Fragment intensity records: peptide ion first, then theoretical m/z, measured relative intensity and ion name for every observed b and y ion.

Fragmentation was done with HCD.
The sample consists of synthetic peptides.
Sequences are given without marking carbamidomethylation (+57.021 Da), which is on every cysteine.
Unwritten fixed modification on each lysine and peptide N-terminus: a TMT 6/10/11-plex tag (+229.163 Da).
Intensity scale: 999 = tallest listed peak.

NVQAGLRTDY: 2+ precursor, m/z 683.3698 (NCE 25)
m/z=182.081 | intensity=20 | ann=y1
m/z=297.108 | intensity=30 | ann=y2
m/z=344.213 | intensity=100 | ann=b1
m/z=398.156 | intensity=20 | ann=y3
m/z=443.282 | intensity=90 | ann=b2
m/z=484.796 | intensity=150 | ann=b7^2
m/z=535.319 | intensity=30 | ann=b8^2
m/z=571.340 | intensity=80 | ann=b3
m/z=592.833 | intensity=999 | ann=b9^2
m/z=642.377 | intensity=70 | ann=b4
m/z=699.399 | intensity=70 | ann=b5
m/z=724.362 | intensity=30 | ann=y6
m/z=795.400 | intensity=40 | ann=y7
m/z=812.483 | intensity=60 | ann=b6
m/z=923.458 | intensity=70 | ann=y8
m/z=1022.527 | intensity=40 | ann=y9

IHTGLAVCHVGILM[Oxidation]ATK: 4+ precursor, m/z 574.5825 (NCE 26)
m/z=239.165 | intensity=80 | ann=y2^2
m/z=240.660 | intensity=80 | ann=b2^2
m/z=274.684 | intensity=40 | ann=y3^2
m/z=291.184 | intensity=140 | ann=b3^2
m/z=319.695 | intensity=290 | ann=b4^2
m/z=343.254 | intensity=40 | ann=b1
m/z=348.202 | intensity=220 | ann=y4^2
m/z=376.237 | intensity=250 | ann=b5^2
m/z=376.276 | intensity=480 | ann=y1
m/z=404.744 | intensity=180 | ann=y5^2
m/z=406.892 | intensity=60 | ann=b9^3
m/z=411.755 | intensity=380 | ann=b6^2
m/z=439.915 | intensity=60 | ann=b10^3
m/z=458.919 | intensity=330 | ann=y10^3
m/z=461.290 | intensity=130 | ann=b7^2
m/z=477.323 | intensity=839 | ann=y2
m/z=480.313 | intensity=210 | ann=b2
m/z=489.796 | intensity=10 | ann=y7^2
m/z=496.617 | intensity=390 | ann=b12^3
m/z=534.311 | intensity=360 | ann=b13^3
m/z=541.305 | intensity=80 | ann=b8^2
m/z=548.361 | intensity=999 | ann=y3
m/z=581.361 | intensity=20 | ann=b3
m/z=583.323 | intensity=639 | ann=b14^3
m/z=607.002 | intensity=50 | ann=b15^3
m/z=607.860 | intensity=30 | ann=y9^2
m/z=609.834 | intensity=190 | ann=b9^2
m/z=638.382 | intensity=60 | ann=b4
m/z=640.685 | intensity=50 | ann=b16^3
m/z=659.369 | intensity=130 | ann=b10^2
m/z=687.879 | intensity=420 | ann=b11^2
m/z=695.396 | intensity=250 | ann=y4
m/z=737.410 | intensity=120 | ann=y11^2
m/z=744.421 | intensity=500 | ann=b12^2
m/z=751.466 | intensity=40 | ann=b5
m/z=772.928 | intensity=160 | ann=y12^2
m/z=800.963 | intensity=400 | ann=b13^2
m/z=808.480 | intensity=70 | ann=y5
m/z=822.503 | intensity=30 | ann=b6
m/z=829.470 | intensity=30 | ann=y13^2
m/z=857.981 | intensity=60 | ann=y14^2
m/z=874.481 | intensity=80 | ann=b14^2
m/z=910.000 | intensity=40 | ann=b15^2
m/z=921.564 | intensity=30 | ann=y6
m/z=978.586 | intensity=40 | ann=y7
m/z=1081.603 | intensity=20 | ann=b8

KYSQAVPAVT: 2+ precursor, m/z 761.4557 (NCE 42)
m/z=120.066 | intensity=29 | ann=y1
m/z=219.134 | intensity=86 | ann=y2
m/z=387.224 | intensity=57 | ann=y4
m/z=518.813 | intensity=999 | ann=b5^2
m/z=568.347 | intensity=300 | ann=b6^2
m/z=587.428 | intensity=300 | ann=b1
m/z=750.491 | intensity=114 | ann=b2
m/z=837.523 | intensity=185 | ann=b3
m/z=965.582 | intensity=500 | ann=b4
m/z=1036.619 | intensity=300 | ann=b5
m/z=1135.688 | intensity=71 | ann=b6

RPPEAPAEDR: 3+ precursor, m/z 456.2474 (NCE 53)
m/z=175.119 | intensity=999 | ann=y1
m/z=193.639 | intensity=40 | ann=b1^2
m/z=242.166 | intensity=40 | ann=b2^2
m/z=290.146 | intensity=400 | ann=y2
m/z=290.692 | intensity=40 | ann=b3^2
m/z=294.143 | intensity=20 | ann=y5^2
m/z=355.213 | intensity=340 | ann=b4^2
m/z=386.271 | intensity=130 | ann=b1
m/z=390.732 | intensity=130 | ann=b5^2
m/z=419.188 | intensity=60 | ann=y3
m/z=439.258 | intensity=100 | ann=b6^2
m/z=474.777 | intensity=10 | ann=b7^2
m/z=490.226 | intensity=220 | ann=y4
m/z=491.235 | intensity=40 | ann=y9^2
m/z=587.278 | intensity=160 | ann=y5
m/z=658.315 | intensity=80 | ann=y6
m/z=709.419 | intensity=70 | ann=b4
m/z=780.457 | intensity=20 | ann=b5
m/z=787.358 | intensity=20 | ann=y7
m/z=884.411 | intensity=30 | ann=y8
m/z=981.464 | intensity=10 | ann=y9

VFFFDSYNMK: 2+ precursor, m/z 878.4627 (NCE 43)
m/z=329.239 | intensity=999 | ann=b1
m/z=376.276 | intensity=410 | ann=y1
m/z=476.307 | intensity=669 | ann=b2
m/z=507.316 | intensity=220 | ann=y2
m/z=621.359 | intensity=160 | ann=y3
m/z=623.375 | intensity=280 | ann=b3
m/z=714.347 | intensity=10 | ann=y9^2
m/z=770.444 | intensity=80 | ann=b4
m/z=784.422 | intensity=70 | ann=y4
m/z=871.455 | intensity=150 | ann=y5
m/z=885.471 | intensity=310 | ann=b5
m/z=972.503 | intensity=70 | ann=b6
m/z=986.481 | intensity=50 | ann=y6
m/z=1133.550 | intensity=40 | ann=y7
m/z=1135.566 | intensity=20 | ann=b7
m/z=1249.609 | intensity=40 | ann=b8
m/z=1280.618 | intensity=30 | ann=y8
m/z=1427.687 | intensity=20 | ann=y9

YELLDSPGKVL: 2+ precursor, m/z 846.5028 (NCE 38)
m/z=231.170 | intensity=50 | ann=y2
m/z=393.234 | intensity=370 | ann=b1
m/z=522.276 | intensity=849 | ann=b2
m/z=588.428 | intensity=70 | ann=y3
m/z=635.360 | intensity=490 | ann=b3
m/z=645.450 | intensity=70 | ann=y4
m/z=731.421 | intensity=460 | ann=b9^2
m/z=742.502 | intensity=599 | ann=y5
m/z=748.444 | intensity=260 | ann=b4
m/z=780.956 | intensity=220 | ann=b10^2
m/z=829.534 | intensity=819 | ann=y6
m/z=863.471 | intensity=999 | ann=b5
m/z=944.561 | intensity=240 | ann=y7
m/z=950.503 | intensity=240 | ann=b6
m/z=1047.556 | intensity=20 | ann=b7
m/z=1057.646 | intensity=150 | ann=y8
m/z=1104.578 | intensity=30 | ann=b8
m/z=1170.729 | intensity=110 | ann=y9
m/z=1299.772 | intensity=70 | ann=y10

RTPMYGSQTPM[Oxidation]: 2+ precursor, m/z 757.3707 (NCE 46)
m/z=166.053 | intensity=609 | ann=y1
m/z=263.106 | intensity=999 | ann=y2
m/z=386.271 | intensity=260 | ann=b1
m/z=468.252 | intensity=120 | ann=b6^2
m/z=487.319 | intensity=40 | ann=b2
m/z=511.768 | intensity=80 | ann=b7^2
m/z=575.797 | intensity=70 | ann=b8^2
m/z=715.412 | intensity=90 | ann=b4
m/z=935.497 | intensity=100 | ann=b6
m/z=1022.529 | intensity=190 | ann=b7
m/z=1150.588 | intensity=50 | ann=b8

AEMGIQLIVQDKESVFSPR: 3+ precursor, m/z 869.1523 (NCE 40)
m/z=175.119 | intensity=270 | ann=y1
m/z=272.172 | intensity=230 | ann=y2
m/z=301.207 | intensity=370 | ann=b1
m/z=359.204 | intensity=120 | ann=y3
m/z=430.250 | intensity=599 | ann=b2
m/z=561.290 | intensity=260 | ann=b3
m/z=589.840 | intensity=320 | ann=y8^2
m/z=605.341 | intensity=70 | ann=y5
m/z=618.312 | intensity=999 | ann=b4
m/z=647.354 | intensity=50 | ann=y9^2
m/z=692.373 | intensity=260 | ann=y6
m/z=711.383 | intensity=70 | ann=y10^2
m/z=731.396 | intensity=659 | ann=b5
m/z=760.917 | intensity=50 | ann=y11^2
m/z=821.415 | intensity=90 | ann=y7
m/z=859.455 | intensity=789 | ann=b6
m/z=874.001 | intensity=20 | ann=y13^2
m/z=938.031 | intensity=30 | ann=y14^2
m/z=957.542 | intensity=30 | ann=b13^2
m/z=972.539 | intensity=340 | ann=b7
m/z=1001.058 | intensity=40 | ann=b14^2
m/z=1085.623 | intensity=140 | ann=b8
m/z=1088.604 | intensity=30 | ann=y17^2
m/z=1178.673 | intensity=170 | ann=y8
m/z=1184.691 | intensity=110 | ann=b9
m/z=1293.700 | intensity=80 | ann=y9
m/z=1421.759 | intensity=80 | ann=y10
m/z=1427.777 | intensity=30 | ann=b11
m/z=1520.827 | intensity=120 | ann=y11
m/z=1633.911 | intensity=40 | ann=y12

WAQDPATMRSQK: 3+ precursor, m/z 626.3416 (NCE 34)
m/z=376.276 | intensity=20 | ann=y1
m/z=416.250 | intensity=40 | ann=b1
m/z=487.287 | intensity=20 | ann=b2
m/z=504.334 | intensity=10 | ann=y2
m/z=574.326 | intensity=999 | ann=y8^2
m/z=591.366 | intensity=40 | ann=y3
m/z=615.345 | intensity=20 | ann=b3
m/z=730.372 | intensity=320 | ann=b4
m/z=731.388 | intensity=140 | ann=y11^2